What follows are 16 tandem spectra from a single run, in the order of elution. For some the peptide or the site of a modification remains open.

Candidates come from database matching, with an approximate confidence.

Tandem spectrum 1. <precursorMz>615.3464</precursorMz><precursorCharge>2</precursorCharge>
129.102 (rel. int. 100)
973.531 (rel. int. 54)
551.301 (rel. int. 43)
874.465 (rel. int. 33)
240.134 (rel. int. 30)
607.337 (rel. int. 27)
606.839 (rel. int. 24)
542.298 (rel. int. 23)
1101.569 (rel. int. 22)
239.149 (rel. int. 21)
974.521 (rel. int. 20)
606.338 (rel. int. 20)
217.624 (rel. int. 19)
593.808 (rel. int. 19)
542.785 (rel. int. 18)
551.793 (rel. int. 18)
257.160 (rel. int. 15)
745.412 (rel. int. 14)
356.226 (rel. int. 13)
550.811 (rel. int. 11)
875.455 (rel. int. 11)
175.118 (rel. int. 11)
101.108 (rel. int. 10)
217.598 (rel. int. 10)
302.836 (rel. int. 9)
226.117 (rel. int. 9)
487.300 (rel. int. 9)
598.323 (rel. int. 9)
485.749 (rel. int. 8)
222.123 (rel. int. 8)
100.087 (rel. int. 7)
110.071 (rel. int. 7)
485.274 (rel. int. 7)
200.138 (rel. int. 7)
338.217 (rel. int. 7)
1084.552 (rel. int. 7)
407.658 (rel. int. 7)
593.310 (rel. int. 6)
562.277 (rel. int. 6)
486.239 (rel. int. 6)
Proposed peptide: KQVEEAERLK (99%)
Molecular formula: C52H92N16O18
Share of listed intensity explained: 70%
Peak labels:
- 101.108: a1
- 129.102: y1-H2O
- 239.149: b2-H2O
- 240.134: b2-NH3
- 257.160: b2
- 338.217: b3-H2O
- 356.226: b3
- 485.274: b4
- 485.749: b8 2+
- 542.298: b9 2+
- 542.785: y9-NH3 2+
- 551.301: y9 2+
- 606.338: precursor-H2O 2+
- 606.839: precursor-NH3 2+
- 607.337: precursor-NH3 2+ 13C
- 745.412: y6
- 874.465: y7
- 973.531: y8
- 1084.552: y9-NH3
- 1101.569: y9

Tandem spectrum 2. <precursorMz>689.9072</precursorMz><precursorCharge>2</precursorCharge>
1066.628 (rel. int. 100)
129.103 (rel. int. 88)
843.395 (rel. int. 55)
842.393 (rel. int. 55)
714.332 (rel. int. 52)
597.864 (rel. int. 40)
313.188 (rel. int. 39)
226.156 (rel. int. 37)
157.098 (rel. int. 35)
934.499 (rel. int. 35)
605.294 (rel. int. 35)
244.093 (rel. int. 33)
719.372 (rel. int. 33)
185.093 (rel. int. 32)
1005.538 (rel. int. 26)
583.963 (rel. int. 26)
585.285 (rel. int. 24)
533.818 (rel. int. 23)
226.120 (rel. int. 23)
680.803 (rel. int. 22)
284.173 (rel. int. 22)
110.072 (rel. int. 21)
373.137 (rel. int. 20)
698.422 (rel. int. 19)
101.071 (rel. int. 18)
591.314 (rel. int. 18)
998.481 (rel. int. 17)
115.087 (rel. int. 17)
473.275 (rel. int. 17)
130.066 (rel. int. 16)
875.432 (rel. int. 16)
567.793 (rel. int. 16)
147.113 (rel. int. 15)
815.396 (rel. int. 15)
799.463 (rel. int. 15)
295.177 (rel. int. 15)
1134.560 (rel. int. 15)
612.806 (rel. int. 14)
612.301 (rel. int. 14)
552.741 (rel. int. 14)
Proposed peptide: SPKPAVTPKPSAAK (90%)
Molecular formula: C62H107N17O18
Share of listed intensity explained: 38%
Peak labels:
- 129.103: y1-H2O
- 147.113: y1
- 157.098: a2
- 185.093: b2
- 295.177: b3-H2O
- 313.188: b3
- 473.275: y5
- 533.818: y11 2+
- 597.864: y12 2+
- 698.422: y7
- 799.463: y8
- 1066.628: y11

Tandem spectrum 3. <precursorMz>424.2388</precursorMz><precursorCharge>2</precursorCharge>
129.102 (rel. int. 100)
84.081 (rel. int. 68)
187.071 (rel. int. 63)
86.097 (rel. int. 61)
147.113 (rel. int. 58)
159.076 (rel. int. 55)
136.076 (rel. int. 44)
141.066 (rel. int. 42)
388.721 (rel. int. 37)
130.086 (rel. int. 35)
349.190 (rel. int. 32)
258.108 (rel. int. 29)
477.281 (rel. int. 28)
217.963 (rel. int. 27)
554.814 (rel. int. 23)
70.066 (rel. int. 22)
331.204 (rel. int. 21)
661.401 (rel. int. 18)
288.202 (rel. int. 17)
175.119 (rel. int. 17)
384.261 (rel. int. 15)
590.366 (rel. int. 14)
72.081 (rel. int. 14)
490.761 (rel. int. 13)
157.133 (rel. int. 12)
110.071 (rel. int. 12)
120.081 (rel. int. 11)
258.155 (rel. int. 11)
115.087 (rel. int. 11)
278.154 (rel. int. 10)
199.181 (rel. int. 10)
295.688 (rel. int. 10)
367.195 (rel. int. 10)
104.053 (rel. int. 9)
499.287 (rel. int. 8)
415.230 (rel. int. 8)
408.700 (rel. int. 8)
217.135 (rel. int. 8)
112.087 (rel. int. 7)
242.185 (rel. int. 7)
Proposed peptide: ADALKAMK (99%)
Molecular formula: C36H66N10O11S
Share of listed intensity explained: 68%
Peak labels:
- 84.081: imm. K-NH3
- 86.097: imm. L/I
- 104.053: imm. M
- 129.102: y1-H2O
- 130.086: y1-NH3
- 147.113: y1
- 159.076: a2
- 187.071: b2
- 242.185: int LK
- 258.108: b3
- 278.154: y2
- 295.688: y5 2+
- 331.204: y6 2+
- 349.190: y3
- 384.261: int ALKA
- 388.721: y7 2+
- 415.230: precursor-H2O 2+
- 477.281: y4
- 499.287: b5
- 590.366: y5
- 661.401: y6

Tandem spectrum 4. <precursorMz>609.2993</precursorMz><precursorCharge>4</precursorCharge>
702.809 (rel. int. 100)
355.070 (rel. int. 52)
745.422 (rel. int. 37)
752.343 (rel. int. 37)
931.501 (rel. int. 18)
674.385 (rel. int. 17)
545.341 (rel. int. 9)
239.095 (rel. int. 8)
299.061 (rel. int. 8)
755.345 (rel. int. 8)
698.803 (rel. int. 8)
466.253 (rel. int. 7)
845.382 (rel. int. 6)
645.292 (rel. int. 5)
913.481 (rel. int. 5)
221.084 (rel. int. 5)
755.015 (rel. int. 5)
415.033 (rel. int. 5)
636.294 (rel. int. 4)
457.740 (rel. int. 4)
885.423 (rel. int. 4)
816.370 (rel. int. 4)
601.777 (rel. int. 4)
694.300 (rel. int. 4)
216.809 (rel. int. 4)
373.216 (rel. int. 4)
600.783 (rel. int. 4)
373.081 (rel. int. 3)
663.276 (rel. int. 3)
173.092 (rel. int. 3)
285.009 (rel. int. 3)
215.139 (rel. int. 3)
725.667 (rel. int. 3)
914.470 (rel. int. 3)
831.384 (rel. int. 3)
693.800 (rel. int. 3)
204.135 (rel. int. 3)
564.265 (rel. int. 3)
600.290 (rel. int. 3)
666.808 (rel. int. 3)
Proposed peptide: NRGSERPSSSSGSDVWAEERIK (90%)
Molecular formula: C99H160N34O38
Share of listed intensity explained: 66%
Peak labels:
- 373.216: y6 2+
- 457.740: y7-NH3 2+
- 466.253: y7 2+
- 545.341: y4
- 564.265: b11-H2O 2+
- 601.777: b12 2+
- 636.294: b13-H2O 2+
- 645.292: b13 2+
- 674.385: y5
- 693.800: b14-H2O 2+
- 694.300: b14-NH3 2+
- 702.809: b14 2+
- 725.667: b20 3+
- 745.422: y6
- 752.343: b15 2+
- 845.382: b16 2+
- 913.481: y7-H2O
- 914.470: y7-NH3
- 931.501: y7

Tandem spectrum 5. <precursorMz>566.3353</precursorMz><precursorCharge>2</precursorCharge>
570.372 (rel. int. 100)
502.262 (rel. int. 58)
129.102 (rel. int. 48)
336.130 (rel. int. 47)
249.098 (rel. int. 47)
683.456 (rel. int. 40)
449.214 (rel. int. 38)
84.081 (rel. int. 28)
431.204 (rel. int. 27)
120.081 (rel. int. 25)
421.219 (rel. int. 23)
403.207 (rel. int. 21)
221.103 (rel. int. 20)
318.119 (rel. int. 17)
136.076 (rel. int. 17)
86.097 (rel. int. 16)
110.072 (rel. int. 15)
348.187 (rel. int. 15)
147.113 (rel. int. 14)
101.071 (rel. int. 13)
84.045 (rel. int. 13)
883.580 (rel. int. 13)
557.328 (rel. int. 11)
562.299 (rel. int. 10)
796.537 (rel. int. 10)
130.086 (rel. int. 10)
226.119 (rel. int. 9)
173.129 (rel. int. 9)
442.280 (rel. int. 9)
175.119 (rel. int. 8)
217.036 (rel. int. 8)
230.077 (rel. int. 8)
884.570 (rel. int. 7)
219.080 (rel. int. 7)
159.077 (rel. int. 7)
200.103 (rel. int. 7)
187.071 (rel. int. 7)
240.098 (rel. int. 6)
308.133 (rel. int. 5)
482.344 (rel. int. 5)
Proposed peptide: [-17.0265]-QHSILPARVK (99%)
Molecular formula: C51H86N16O13
Share of listed intensity explained: 71%
Peak labels:
- 84.045: a1
- 84.081: imm. K-NH3
- 86.097: imm. L/I
- 101.071: imm. Q
- 110.072: imm. H
- 129.102: y1-H2O
- 130.086: y1-NH3
- 147.113: y1
- 221.103: a2
- 249.098: b2
- 308.133: a3
- 318.119: b3-H2O
- 336.130: b3
- 421.219: a4
- 431.204: b4-H2O
- 449.214: b4
- 557.328: precursor-H2O 2+
- 562.299: b5
- 570.372: y5
- 683.456: y6
- 796.537: y7
- 883.580: y8

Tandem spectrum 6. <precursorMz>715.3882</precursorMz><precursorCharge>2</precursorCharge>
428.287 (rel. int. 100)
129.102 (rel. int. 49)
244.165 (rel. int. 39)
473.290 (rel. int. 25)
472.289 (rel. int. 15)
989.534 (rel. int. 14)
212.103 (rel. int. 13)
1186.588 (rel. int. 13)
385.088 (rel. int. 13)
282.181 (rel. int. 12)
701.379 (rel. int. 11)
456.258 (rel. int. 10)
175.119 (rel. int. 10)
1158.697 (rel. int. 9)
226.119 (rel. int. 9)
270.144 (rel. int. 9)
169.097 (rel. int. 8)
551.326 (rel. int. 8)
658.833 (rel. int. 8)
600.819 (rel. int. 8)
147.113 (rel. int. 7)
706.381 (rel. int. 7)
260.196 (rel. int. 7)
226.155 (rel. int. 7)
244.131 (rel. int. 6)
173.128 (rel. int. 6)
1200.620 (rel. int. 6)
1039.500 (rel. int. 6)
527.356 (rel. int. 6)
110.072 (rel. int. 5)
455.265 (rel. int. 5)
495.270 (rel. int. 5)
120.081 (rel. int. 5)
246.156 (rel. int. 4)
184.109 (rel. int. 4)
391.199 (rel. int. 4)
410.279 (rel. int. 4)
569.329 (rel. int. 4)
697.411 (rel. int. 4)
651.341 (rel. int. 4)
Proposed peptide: KTPNPTASEFIPK (90%)
Molecular formula: C65H104N16O20
Share of listed intensity explained: 32%
Peak labels:
- 120.081: imm. F
- 129.102: y1-H2O
- 147.113: y1
- 226.155: y2-H2O
- 244.165: y2
- 270.144: int PTA
- 495.270: y9 2+
- 600.819: y11 2+
- 651.341: y12 2+
- 706.381: precursor-H2O 2+
- 989.534: y9
- 1200.620: y11

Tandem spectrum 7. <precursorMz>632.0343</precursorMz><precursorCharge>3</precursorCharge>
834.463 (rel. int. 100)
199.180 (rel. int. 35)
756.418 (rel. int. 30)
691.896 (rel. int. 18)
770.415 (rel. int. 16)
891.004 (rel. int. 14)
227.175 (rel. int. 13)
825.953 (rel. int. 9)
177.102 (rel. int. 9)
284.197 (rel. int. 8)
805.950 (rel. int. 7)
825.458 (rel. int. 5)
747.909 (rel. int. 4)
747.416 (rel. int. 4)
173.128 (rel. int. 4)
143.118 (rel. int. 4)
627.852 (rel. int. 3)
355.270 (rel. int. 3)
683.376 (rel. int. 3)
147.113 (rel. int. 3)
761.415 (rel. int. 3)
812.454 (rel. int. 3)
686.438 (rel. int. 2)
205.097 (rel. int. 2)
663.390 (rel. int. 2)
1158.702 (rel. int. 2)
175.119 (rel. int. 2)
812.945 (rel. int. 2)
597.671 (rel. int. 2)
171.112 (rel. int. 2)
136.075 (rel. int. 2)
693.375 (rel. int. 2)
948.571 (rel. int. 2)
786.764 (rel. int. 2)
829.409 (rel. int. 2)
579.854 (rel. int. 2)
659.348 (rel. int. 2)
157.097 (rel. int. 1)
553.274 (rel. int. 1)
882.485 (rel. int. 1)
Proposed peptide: LLGVEGTTLREALTHRK (90%)
Molecular formula: C82H144N26O25
Share of listed intensity explained: 79%
Peak labels:
- 143.118: int LG-CO
- 147.113: y1
- 157.097: int GV
- 171.112: int LG
- 199.180: a2
- 227.175: b2
- 284.197: b3
- 663.390: y11 2+
- 691.896: y12 2+
- 747.416: y13-H2O 2+
- 747.909: y13-NH3 2+
- 756.418: y13 2+
- 805.950: y14 2+
- 825.458: y15-H2O 2+
- 825.953: y15-NH3 2+
- 834.463: y15 2+
- 882.485: y16-NH3 2+
- 891.004: y16 2+

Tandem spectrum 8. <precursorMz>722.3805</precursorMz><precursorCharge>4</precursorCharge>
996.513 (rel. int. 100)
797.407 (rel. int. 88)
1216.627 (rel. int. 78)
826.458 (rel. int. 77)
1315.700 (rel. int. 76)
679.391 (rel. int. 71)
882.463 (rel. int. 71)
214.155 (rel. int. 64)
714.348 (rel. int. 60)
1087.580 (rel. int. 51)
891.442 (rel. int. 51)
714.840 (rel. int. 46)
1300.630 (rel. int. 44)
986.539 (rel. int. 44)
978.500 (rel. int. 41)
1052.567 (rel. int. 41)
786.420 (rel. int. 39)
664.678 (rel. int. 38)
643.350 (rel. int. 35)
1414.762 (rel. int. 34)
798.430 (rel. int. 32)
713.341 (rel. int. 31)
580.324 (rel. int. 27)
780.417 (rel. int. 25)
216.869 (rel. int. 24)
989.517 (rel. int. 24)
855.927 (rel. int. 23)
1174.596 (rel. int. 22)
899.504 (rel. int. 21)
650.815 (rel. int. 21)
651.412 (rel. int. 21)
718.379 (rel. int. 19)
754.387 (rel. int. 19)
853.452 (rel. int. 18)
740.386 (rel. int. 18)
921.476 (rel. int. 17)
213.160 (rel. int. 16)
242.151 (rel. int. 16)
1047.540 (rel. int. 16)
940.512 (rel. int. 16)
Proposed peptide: QIPGRQGPFPSKPPVPDNDEIWKQR (60%)
Peak labels:
- 214.155: a2
- 242.151: b2
- 650.815: y10 2+
- 797.407: y13 2+
- 882.463: y23 3+
- 1300.630: y10

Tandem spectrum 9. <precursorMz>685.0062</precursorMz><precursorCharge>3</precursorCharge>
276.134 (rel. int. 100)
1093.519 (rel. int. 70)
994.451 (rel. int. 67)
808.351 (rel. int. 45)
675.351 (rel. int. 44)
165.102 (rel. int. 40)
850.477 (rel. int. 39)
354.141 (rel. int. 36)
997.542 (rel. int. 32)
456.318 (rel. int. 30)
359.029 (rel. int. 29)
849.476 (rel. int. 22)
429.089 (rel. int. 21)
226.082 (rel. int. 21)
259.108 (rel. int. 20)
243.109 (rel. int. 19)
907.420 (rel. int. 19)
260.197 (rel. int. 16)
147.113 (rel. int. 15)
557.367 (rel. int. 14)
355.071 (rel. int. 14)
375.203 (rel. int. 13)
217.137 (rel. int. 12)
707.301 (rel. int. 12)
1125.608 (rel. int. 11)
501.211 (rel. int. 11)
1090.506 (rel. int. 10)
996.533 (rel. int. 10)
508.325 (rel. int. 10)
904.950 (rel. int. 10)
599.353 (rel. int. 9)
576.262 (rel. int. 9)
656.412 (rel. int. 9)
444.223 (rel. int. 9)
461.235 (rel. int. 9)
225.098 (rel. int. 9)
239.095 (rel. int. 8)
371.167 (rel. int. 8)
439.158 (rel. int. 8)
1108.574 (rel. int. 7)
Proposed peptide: MLDVDGNEMIERKEFVK (60%)
Peak labels:
- 147.113: y1
- 217.137: a2
- 904.950: y15 2+
Probably co-isolated: FQVSVTMDDAQK/2 at m/z 684.83, with b2 276.134, b3 375.203, y4 461.235, y5 576.262, y6 707.301, y7 808.351, y8 907.420, y9 994.451, y10 1093.519

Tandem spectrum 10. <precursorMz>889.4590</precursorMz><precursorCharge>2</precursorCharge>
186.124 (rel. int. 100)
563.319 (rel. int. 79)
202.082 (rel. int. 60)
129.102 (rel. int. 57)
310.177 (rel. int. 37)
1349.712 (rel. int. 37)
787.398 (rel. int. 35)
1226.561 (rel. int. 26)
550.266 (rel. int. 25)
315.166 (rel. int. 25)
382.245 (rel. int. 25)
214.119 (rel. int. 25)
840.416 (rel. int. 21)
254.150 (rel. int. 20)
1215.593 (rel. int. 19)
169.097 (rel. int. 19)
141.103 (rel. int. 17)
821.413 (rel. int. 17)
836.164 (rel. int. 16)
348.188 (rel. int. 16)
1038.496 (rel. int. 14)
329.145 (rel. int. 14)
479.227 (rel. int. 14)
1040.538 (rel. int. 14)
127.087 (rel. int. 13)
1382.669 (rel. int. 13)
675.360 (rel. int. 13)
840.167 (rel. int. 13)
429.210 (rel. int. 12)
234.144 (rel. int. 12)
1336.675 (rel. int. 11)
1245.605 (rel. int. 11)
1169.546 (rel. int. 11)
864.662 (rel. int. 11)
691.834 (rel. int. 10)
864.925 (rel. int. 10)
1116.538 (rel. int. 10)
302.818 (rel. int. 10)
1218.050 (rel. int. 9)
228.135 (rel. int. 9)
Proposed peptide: SNLNPDAKEFVPGVKY (90%)
Molecular formula: C81H124N20O25
Share of listed intensity explained: 39%
Peak labels:
- 202.082: b2
- 254.150: int VPG
- 310.177: y2
- 315.166: b3
- 382.245: int PGVK
- 429.210: b4
- 563.319: y5
- 675.360: y12 2+
- 840.416: b8
- 1116.538: b10
- 1215.593: b11
- 1349.712: y12

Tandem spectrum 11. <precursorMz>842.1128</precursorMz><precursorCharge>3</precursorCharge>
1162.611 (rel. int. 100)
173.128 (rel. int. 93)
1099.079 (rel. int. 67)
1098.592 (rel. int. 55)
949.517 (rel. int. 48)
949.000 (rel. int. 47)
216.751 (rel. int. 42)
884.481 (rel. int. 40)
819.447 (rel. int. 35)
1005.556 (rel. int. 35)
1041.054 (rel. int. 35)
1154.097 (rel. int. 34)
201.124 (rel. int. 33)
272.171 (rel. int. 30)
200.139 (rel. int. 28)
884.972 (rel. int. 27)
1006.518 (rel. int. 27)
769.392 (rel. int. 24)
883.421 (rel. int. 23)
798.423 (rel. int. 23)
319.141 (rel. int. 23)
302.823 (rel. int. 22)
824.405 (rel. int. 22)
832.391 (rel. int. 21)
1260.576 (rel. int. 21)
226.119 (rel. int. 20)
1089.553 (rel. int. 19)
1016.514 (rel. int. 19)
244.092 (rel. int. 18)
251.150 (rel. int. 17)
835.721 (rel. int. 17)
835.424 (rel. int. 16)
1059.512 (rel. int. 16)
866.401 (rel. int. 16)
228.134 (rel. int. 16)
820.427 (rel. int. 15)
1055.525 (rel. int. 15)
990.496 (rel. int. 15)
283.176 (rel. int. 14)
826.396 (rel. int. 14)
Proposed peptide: TVQDALESLVARESVQGYTTKTK (90%)
Molecular formula: C108H182N30O39
Share of listed intensity explained: 49%
Peak labels:
- 173.128: a2
- 200.139: int VQ-CO
- 201.124: b2
- 228.134: int VQ
- 244.092: int QD
- 798.423: y7
- 826.396: b8-H2O
- 884.481: y16 2+
- 949.000: y17 2+
- 1005.556: y18 2+
- 1041.054: y19 2+
- 1089.553: y20-H2O 2+
- 1098.592: y20 2+
- 1154.097: y21-NH3 2+
- 1162.611: y21 2+

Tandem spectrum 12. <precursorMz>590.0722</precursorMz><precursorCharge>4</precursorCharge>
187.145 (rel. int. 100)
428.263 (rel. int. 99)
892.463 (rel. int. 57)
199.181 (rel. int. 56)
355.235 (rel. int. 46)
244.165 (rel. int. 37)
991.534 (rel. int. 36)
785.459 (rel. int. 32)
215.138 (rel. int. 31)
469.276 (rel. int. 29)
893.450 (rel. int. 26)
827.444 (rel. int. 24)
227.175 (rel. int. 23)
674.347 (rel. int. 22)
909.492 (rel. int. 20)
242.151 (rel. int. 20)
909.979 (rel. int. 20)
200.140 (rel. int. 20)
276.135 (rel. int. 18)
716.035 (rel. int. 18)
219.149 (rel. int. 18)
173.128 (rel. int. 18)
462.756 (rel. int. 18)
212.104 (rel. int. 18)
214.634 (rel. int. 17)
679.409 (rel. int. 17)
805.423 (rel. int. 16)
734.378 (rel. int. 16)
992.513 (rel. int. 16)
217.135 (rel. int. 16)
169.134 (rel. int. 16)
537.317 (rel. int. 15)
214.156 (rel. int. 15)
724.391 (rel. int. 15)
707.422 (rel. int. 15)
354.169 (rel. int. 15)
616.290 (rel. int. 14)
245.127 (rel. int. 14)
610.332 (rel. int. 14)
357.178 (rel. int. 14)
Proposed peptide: LLQLPNMTVENIVSAHQPQPK (90%)
Molecular formula: C104H173N29O31S
Share of listed intensity explained: 34%
Peak labels:
- 199.181: a2
- 227.175: b2
- 244.165: y2
- 355.235: b3
- 357.178: int ENI
- 469.276: y4
- 674.347: y12 2+
- 679.409: b6
- 805.423: y7
- 892.463: y8
- 991.534: y9

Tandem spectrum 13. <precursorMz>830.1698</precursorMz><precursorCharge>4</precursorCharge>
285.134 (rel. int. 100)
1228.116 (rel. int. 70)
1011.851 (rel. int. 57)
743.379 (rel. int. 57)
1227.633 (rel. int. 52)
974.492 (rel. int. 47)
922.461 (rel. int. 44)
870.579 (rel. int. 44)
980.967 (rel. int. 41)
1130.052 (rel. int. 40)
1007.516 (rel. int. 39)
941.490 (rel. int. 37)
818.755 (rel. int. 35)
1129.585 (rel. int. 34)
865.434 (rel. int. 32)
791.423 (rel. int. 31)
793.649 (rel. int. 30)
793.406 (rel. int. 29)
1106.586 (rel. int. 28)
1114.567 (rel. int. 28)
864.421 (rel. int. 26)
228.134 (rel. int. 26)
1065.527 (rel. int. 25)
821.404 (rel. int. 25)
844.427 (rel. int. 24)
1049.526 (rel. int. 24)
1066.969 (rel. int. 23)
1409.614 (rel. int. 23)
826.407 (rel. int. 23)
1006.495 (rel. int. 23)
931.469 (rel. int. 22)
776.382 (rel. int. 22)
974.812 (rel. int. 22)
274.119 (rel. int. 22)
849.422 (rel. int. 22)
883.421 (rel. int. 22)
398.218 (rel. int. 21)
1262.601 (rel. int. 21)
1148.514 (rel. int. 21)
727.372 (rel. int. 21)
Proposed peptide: FHLDLTHPVEDGIFDSGNFEQFLREKVK (90%)
Molecular formula: C152H225N39O45
Share of listed intensity explained: 34%
Peak labels:
- 285.134: b2
- 398.218: b3
- 727.372: b6
- 791.423: y13 2+
- 793.406: y27 4+
- 818.755: y21 3+
- 864.421: b7
- 922.461: y15 2+
- 1007.516: y17 2+
- 1011.851: y26 3+
- 1227.633: y21 2+

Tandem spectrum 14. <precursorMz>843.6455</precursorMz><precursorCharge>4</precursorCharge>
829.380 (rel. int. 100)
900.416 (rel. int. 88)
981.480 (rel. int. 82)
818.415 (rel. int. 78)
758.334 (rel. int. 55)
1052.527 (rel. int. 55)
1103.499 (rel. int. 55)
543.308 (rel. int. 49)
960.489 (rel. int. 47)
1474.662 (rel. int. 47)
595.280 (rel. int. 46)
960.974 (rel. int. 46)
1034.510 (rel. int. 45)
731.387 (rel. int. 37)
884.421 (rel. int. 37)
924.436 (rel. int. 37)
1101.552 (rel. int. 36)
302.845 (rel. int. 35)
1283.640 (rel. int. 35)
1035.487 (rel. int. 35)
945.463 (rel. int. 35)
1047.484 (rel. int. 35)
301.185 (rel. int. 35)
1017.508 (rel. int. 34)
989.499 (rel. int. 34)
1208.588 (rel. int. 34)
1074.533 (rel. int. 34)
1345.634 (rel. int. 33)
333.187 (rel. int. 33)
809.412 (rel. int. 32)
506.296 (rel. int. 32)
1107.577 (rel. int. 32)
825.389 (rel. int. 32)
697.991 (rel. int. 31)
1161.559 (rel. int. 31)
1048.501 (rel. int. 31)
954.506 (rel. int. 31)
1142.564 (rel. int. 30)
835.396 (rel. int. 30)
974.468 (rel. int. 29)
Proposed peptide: IGFPETAEEELEEIASENSDSIYSSTPEVKA (60%)
Peak labels:
- 543.308: y5
- 731.387: y7
- 818.415: y8
- 981.480: y9
- 1103.499: b10
- 1345.634: b12
- 1474.662: b13

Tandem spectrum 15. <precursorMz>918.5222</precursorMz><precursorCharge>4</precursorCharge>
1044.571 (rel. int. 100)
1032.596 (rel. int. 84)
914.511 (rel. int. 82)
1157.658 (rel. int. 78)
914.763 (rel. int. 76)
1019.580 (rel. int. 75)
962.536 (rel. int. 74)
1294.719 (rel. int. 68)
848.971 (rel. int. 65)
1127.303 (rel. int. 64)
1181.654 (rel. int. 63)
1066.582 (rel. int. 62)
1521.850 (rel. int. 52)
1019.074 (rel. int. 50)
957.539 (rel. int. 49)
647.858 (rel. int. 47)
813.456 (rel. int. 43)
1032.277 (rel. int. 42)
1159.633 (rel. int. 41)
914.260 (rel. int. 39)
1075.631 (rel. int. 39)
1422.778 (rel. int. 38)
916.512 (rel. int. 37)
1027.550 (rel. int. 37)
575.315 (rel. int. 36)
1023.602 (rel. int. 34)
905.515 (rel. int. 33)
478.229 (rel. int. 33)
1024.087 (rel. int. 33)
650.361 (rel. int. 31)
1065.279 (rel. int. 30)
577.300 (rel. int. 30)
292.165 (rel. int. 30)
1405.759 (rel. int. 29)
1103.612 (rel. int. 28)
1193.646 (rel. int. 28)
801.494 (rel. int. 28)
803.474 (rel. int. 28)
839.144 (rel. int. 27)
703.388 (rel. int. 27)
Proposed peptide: KYADVIIPRGADNLVAINLIVQHIQDILNGGLSK (99%)
Molecular formula: C165H276N46O48
Share of listed intensity explained: 85%
Peak labels:
- 292.165: b2
- 478.229: b4
- 575.315: y6
- 577.300: b5
- 647.858: y12 2+
- 650.361: b12 2+
- 703.388: y13-NH3 2+
- 801.494: y8
- 803.474: b7
- 813.456: b15 2+
- 848.971: b16 2+
- 905.515: b17 2+
- 914.260: precursor-NH3 4+
- 914.511: precursor-NH3 4+ 13C
- 914.763: precursor-NH3 4+ 13C2
- 916.512: y9
- 957.539: b26 3+
- 962.536: b18 2+
- 1019.074: b19 2+
- 1019.580: b19 2+ 13C
- 1023.602: y19 2+
- 1027.550: y10-NH3
- 1032.277: y29 3+
- 1044.571: y10
- 1065.279: y30 3+
- 1075.631: b20 2+
- 1103.612: y31 3+
- 1127.303: y32 3+
- 1157.658: y11
- 1181.654: y33 3+
- 1294.719: y12
- 1405.759: y13-NH3
- 1422.778: y13
- 1521.850: y14

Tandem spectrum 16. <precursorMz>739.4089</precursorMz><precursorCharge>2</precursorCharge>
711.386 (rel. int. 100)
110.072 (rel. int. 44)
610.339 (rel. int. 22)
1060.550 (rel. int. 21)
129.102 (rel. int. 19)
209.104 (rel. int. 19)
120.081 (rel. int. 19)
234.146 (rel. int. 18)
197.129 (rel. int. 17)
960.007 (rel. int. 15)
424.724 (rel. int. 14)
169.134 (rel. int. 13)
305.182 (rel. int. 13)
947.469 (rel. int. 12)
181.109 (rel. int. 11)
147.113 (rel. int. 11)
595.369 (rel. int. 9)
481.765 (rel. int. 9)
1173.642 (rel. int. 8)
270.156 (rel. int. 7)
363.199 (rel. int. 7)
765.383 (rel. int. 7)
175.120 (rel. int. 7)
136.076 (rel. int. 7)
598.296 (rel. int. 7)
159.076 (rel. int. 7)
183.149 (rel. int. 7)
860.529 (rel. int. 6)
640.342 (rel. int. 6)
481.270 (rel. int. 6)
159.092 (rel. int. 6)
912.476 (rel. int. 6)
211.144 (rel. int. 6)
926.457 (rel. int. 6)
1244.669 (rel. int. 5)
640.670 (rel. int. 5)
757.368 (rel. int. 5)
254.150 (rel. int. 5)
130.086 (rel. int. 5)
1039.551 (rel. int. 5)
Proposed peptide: [+42.0106]-MDFREILLIASK (99%)
Molecular formula: C67H112N16O19S
Share of listed intensity explained: 27%
Peak labels:
- 120.081: imm. F
- 129.102: y1-H2O
- 130.086: y1-NH3
- 147.113: y1
- 234.146: y2
- 305.182: y3
- 595.369: y10 2+
- 947.469: b7
- 1060.550: b8
- 1173.642: b9
- 1244.669: b10

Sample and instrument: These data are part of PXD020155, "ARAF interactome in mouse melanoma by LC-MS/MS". Sample origin: Mus musculus. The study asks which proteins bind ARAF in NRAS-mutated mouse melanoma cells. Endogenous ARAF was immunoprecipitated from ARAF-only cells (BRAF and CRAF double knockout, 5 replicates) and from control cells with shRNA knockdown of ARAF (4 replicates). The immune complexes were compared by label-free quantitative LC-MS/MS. Conditions of this sample: strain: NRAS-mutated mouse melanoma cells; material: cultured melanoma cells; medium: HAM F-12 with 10% fetal bovine serum; extract: anti-ARAF immunoprecipitation, on-bead tryptic digest. Proteins were subjected to digestion with trypsin. Fragmentation: HCD; instrument: Q Exactive HF-X.